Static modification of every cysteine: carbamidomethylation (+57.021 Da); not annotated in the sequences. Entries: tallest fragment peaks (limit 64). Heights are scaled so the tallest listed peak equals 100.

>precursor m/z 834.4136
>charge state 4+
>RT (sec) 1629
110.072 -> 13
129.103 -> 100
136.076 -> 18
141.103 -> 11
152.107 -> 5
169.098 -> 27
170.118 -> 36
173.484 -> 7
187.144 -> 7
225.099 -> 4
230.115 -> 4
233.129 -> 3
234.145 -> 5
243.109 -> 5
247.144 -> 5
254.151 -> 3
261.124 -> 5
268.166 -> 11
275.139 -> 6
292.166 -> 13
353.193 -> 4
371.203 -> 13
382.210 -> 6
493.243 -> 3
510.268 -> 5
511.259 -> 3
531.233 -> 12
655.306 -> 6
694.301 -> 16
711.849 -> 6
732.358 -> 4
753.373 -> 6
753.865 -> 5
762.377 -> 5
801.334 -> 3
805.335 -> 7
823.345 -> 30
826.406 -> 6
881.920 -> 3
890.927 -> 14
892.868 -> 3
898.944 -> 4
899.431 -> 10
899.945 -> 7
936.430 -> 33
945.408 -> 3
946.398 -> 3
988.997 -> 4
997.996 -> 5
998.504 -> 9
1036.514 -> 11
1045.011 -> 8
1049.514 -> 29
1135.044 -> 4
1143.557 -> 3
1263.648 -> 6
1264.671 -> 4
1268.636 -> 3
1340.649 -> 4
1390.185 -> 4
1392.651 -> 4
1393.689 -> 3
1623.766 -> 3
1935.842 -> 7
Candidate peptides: {"YKPAVNQIECHPYLTQEK(hib)LIEYCHSK": "40%"}
Precursor neutral mass: 3333.625 Da
Fragment annotation:
- Imm-H, 110.072
- y1-H2O, 129.103
- Imm-Y, 136.076
- int PA-CO, 141.103
- int PA, 169.098
- int HS, 225.099
- int TQ, 230.115
- int PY-CO, 233.129
- y2, 234.145
- int NQ, 243.109
- int PY, 261.124
- int PAV, 268.166
- b2-NH3, 275.139
- b2, 292.166
- y3-H2O, 353.193
- y3, 371.203
- int PAVN, 382.210
- int PAVNQ, 510.268
- y4, 531.233
- y5, 694.301
- int PYLTQE, 732.358
- y6-H2O, 805.335
- y6, 823.345
- b15-H2O++, 898.944
- b15-NH3++, 899.431
- y7, 936.430
- y15-H2O++, 988.997
- y15++, 997.996
- y15++ isotope, 998.504
- b17++, 1036.514
- y8, 1049.514
- b18-NH3++, 1135.044
- b18++, 1143.557
- y9, 1263.648
- b11, 1340.649
- b22-H2O++, 1393.689

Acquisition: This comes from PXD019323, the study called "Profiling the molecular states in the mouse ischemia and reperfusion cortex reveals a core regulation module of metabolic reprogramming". Sample origin: Mus musculus. Digest: trypsin. The instrument in this experiment was Q Exactive Plus; ions were fragmented by HCD.